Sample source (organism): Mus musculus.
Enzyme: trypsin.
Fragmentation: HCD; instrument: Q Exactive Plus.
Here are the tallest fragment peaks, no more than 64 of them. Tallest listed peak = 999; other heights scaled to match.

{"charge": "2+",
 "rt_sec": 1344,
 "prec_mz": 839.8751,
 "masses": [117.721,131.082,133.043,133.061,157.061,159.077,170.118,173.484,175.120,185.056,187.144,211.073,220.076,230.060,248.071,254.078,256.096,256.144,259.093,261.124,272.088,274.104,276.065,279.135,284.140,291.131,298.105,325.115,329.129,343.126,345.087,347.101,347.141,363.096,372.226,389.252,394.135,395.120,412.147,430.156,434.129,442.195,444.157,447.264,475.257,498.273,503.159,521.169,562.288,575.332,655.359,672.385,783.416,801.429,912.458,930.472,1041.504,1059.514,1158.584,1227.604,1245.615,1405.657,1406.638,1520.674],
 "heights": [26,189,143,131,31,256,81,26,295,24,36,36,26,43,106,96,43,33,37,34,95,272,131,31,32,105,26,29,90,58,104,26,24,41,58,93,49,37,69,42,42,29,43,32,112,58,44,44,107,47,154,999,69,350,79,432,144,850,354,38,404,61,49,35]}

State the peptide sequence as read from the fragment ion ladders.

The precursor appears at m/z 839.8751 with charge 2+; its neutral mass is 1677.736 Da.

With water plus a proton (19.018) as the starting point, the y ladder from the C-terminus reads:
y1 175.120: +156.102 = R
y(n) 389.252: +214.132 = a gap that fits L/I + T (order open)
y(n) 575.332: +186.080 = W
y(n) 672.385: +97.053 = P
y(n) 801.429: +129.044 = E
y(n) 930.472: +129.043 = E
y(n) 1059.514: +129.042 = E
y(n) 1158.584: +99.070 = V
y(n) 1245.615: +87.031 = S
y(n) 1405.657: +160.042 = C(+57.02)
y(n) 1520.674: +115.017 = D
How far from the last y ion to MH+? 158.07 = a gap that fits A + S, or G + T (order open)

b series read N-terminus first; origin at a proton (1.007):
b2 159.077: +158.070 = a gap that fits A + S, or G + T (order open)
b3 274.104: +115.027 = D
b5 521.169: +247.065 = a gap that fits C(+57.02) + S (order open)

The steps fix (158.070 Da)DC[+57.0215]SVEEEPW(214.132 Da)R, where a mass stands for residues that they leave open.

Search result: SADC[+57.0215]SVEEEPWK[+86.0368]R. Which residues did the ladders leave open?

SA weighs 158.069, for the gap of 158.070.
K[+86.0368] weighs 214.132, for the gap of 214.132.
Calculated mass 1677.730 Da; observed 1677.736 Da.

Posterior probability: 90%
Annotated peaks:
m/z 672.385: y4
m/z 1059.514: y7
m/z 930.472: y6
m/z 1245.615: y9
m/z 1158.584: y8
m/z 801.429: y5
m/z 175.120: y1
m/z 274.104: b3
m/z 159.077: b2
m/z 131.082: a2
m/z 655.359: y4-NH3
m/z 1041.504: y7-H2O
m/z 133.043: imm. C(cam)
m/z 276.065: internal DC[+57.0215]
m/z 248.071: internal C[+57.0215]S
m/z 345.087: internal DC[+57.0215]S-H2O
m/z 389.252: y2
m/z 329.129: internal C[+57.0215]SV-H2O
m/z 912.458: y6-H2O
m/z 783.416: y5-H2O
m/z 1405.657: y10
m/z 372.226: y2-NH3
m/z 498.273: internal PWK[+86.0368]
m/z 575.332: y3
m/z 521.169: b5
m/z 503.159: b5-H2O
m/z 256.096: b3-H2O
m/z 230.060: internal C[+57.0215]S-H2O
m/z 363.096: internal DC[+57.0215]S
m/z 1227.604: y9-H2O
m/z 259.093: internal EE
m/z 1520.674: y11
m/z 256.144: internal PW-CO
m/z 284.140: internal PW
m/z 220.076: internal C[+57.0215]S-CO
m/z 347.101: internal ADC[+57.0215]
m/z 347.141: internal C[+57.0215]SV